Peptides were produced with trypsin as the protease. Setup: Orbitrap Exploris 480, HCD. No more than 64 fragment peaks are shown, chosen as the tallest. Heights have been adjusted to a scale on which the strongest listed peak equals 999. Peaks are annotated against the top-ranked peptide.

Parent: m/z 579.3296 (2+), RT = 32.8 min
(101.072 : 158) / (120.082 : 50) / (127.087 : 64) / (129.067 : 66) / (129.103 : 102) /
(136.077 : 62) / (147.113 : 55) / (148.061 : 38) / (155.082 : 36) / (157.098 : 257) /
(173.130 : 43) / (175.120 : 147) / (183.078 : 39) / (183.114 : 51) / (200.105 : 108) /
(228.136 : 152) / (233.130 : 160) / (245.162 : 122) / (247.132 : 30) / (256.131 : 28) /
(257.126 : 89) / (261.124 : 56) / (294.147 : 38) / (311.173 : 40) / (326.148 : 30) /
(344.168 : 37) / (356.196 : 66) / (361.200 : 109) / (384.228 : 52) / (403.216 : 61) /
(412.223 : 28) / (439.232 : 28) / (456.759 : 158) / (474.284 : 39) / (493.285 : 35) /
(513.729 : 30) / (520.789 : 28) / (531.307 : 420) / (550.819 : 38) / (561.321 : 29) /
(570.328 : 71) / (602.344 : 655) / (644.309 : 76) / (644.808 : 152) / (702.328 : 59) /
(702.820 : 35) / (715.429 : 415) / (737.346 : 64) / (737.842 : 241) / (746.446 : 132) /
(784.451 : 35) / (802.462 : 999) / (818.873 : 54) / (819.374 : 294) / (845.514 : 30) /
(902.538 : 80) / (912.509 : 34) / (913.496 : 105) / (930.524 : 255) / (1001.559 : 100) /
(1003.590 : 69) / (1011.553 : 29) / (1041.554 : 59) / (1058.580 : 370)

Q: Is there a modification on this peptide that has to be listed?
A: Modifications to report: none.

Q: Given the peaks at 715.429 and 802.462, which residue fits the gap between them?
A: They sit 87.033 apart, and that matches serine (S) (residue mass 87.032).

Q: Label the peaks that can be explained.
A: y1+ +R (175.120), y2+ +W (361.200), y3+ +L (474.284), y4+ +G (531.307), y5+ +A (602.344), y6+ +L (715.429), y7+ +S (802.462), y8+ +Q (930.524), y9+ +A (1001.559), y10+ +G (1058.580), b2+ +VG (157.098), b3+ +A (228.136), b4+ +Q (356.196), y7-H2O+ (784.451), y8-H2O+ (912.509), y8-NH3+ (913.496), y8-H2O++ (456.759), y10-NH3+ (1041.554), y10-H2O++ (520.789), a2+ (129.103), prec-H2O++ (570.328), internal GA (129.067), internal AQ (200.105), internal GAQ (257.126), Q immonium (101.072)

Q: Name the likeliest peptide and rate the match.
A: VGAQSLAGLWR
Confidence: secure